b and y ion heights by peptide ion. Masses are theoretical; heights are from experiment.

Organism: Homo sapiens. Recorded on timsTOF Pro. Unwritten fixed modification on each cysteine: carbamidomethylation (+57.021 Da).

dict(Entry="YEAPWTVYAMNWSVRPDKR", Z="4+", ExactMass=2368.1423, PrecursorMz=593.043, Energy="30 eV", peaks=[(293.113, 0.30, "b2"), (303.214, 0.69, "y2"), (364.150, 0.26, "b3"), (429.251, 0.58, "y7++"), (515.294, 0.26, "y4"), (579.312, 0.10, "y9++"), (644.833, 1.00, "y10++"), (680.351, 0.43, "y11++"), (748.330, 0.41, "b6"), (761.883, 0.41, "y12++"), (811.417, 0.21, "y13++"), (847.398, 0.08, "b7")])

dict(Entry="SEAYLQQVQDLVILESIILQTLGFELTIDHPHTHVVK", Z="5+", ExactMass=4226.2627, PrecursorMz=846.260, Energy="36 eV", peaks=[(246.181, 0.51, "y2"), (288.119, 0.94, "b3"), (451.182, 0.30, "b4"), (564.266, 0.31, "b5"), (583.356, 0.30, "y5"), (692.325, 0.54, "b6"), (698.888, 0.44, "y12++"), (763.410, 0.46, "y13++"), (817.468, 0.35, "y7"), (820.384, 0.37, "b7"), (865.455, 1.00, "y15++"), (919.452, 0.30, "b8"), (972.521, 0.37, "y17++"), (1093.092, 0.30, "y19++"), (1182.638, 0.21, "y10"), (1314.213, 0.44, "y23++")])

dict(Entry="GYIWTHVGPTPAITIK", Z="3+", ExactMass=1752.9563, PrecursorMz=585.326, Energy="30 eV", peaks=[(221.092, 0.78, "b2"), (260.197, 0.62, "y2"), (334.176, 0.87, "b3"), (361.245, 0.68, "y3"), (474.329, 0.46, "y4"), (506.256, 0.46, "b9++"), (520.255, 0.45, "b4"), (545.366, 0.50, "y5"), (567.338, 0.88, "y11++"), (617.861, 0.71, "y12++"), (642.419, 0.37, "y6"), (710.901, 0.64, "y13++"), (743.466, 0.27, "y7"), (767.443, 0.70, "y14++"), (840.519, 1.00, "y8"), (897.540, 0.38, "y9"), (914.452, 0.46, "b8"), (996.609, 0.63, "y10")])

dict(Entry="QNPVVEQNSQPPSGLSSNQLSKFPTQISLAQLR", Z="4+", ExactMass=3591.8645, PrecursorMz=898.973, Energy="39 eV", peaks=[(439.230, 0.50, "b4"), (487.299, 0.54, "y4"), (538.298, 0.65, "b5"), (563.833, 0.76, "y10++"), (637.367, 1.00, "y11++"), (667.341, 0.30, "b6"), (687.415, 0.86, "y6"), (744.930, 0.97, "y13++"), (795.400, 0.41, "b7"), (800.499, 0.42, "y7"), (909.442, 0.83, "b8"), (928.557, 0.42, "y8"), (996.474, 0.76, "b9"), (1009.555, 0.71, "y18++"), (1066.097, 0.39, "y19++"), (1124.533, 0.44, "b10"), (1126.658, 0.11, "y10"), (1138.124, 0.71, "y21++"), (1186.650, 0.61, "y22++"), (1235.177, 0.68, "y23++")])

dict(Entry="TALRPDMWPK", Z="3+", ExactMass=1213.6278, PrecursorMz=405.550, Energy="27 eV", peaks=[(244.166, 0.82, "y2"), (430.245, 0.41, "y3"), (442.277, 0.85, "b4"), (465.237, 0.92, "y7++"), (521.779, 0.86, "y8++"), (561.285, 0.09, "y4"), (654.357, 1.00, "b6"), (773.365, 0.45, "y6"), (785.397, 0.43, "b7"), (929.466, 0.36, "y7")])

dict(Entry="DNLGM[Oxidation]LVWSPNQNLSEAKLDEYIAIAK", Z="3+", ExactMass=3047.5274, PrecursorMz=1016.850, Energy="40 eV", peaks=[(230.077, 0.85, "b2"), (343.161, 0.61, "b3"), (400.183, 0.54, "b4"), (402.271, 0.44, "y4"), (547.218, 0.81, "b5"), (617.856, 1.00, "y11++"), (660.302, 0.35, "b6"), (678.419, 0.70, "y6"), (759.371, 0.50, "b7"), (807.461, 0.25, "y7"), (945.450, 0.75, "b8"), (1009.034, 0.70, "y18++"), (1032.482, 0.08, "b9"), (1052.550, 0.38, "y19++"), (1145.589, 0.66, "y20++"), (1195.124, 0.37, "y21++"), (1234.704, 0.36, "y11"), (1251.666, 0.60, "y22++")])

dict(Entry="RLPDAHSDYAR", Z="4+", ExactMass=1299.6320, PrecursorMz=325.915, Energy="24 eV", peaks=[(374.672, 0.54, "y6++"), (409.219, 0.37, "y3"), (482.272, 0.26, "b4"), (553.309, 0.24, "b5"), (611.278, 1.00, "y5"), (748.337, 0.26, "y6")])

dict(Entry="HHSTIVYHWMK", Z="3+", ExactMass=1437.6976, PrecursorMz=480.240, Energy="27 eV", peaks=[(362.157, 0.58, "b3"), (382.681, 1.00, "y5++"), (463.205, 0.53, "b4"), (464.233, 0.74, "y3"), (488.243, 0.89, "b8++"), (576.289, 0.61, "b5"), (601.292, 0.82, "y4"), (675.357, 0.22, "b6"), (764.355, 0.34, "y5"), (838.421, 0.65, "b7")])

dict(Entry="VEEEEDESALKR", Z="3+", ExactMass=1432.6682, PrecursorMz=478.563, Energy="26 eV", peaks=[(303.214, 0.54, "y2"), (352.208, 1.00, "y6++"), (358.161, 0.72, "b3"), (409.722, 0.07, "y7++"), (416.298, 0.56, "y3"), (474.243, 0.80, "y8++"), (487.203, 0.45, "b4"), (487.335, 0.62, "y4"), (538.765, 0.59, "y9++"), (574.367, 0.56, "y5"), (603.286, 0.53, "y10++"), (667.807, 0.52, "y11++"), (703.410, 0.43, "y6"), (818.437, 0.63, "y7"), (947.479, 0.33, "y8"), (1076.522, 0.28, "y9")])

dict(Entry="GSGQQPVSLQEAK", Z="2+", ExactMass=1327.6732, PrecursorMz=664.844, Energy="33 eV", peaks=[(330.141, 0.35, "b4"), (347.193, 0.46, "y3"), (458.199, 0.85, "b5"), (475.251, 0.39, "y4"), (588.335, 0.76, "y5"), (654.321, 0.27, "b7"), (675.367, 1.00, "y6"), (774.436, 0.22, "y7"), (854.437, 0.40, "b9"), (871.488, 0.76, "y8"), (982.495, 0.69, "b10"), (999.547, 0.42, "y9")])